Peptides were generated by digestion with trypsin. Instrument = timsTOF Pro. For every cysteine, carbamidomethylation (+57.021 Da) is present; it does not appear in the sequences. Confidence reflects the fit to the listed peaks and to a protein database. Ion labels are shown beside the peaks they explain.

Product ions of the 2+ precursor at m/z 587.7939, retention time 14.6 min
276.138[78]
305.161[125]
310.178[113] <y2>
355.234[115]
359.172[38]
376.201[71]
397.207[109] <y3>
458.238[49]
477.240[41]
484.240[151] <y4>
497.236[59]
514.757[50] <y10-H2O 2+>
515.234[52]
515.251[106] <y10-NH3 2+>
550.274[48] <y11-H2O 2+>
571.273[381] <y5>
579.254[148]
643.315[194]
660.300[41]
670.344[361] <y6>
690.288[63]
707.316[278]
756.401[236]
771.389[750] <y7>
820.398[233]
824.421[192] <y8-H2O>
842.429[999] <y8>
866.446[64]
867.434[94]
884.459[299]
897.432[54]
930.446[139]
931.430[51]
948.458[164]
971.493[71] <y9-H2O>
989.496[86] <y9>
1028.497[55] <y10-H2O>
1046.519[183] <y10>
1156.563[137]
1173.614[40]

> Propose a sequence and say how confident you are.
GAGFATVSSSYK
Conf.: confident
Alternative assignments: n/a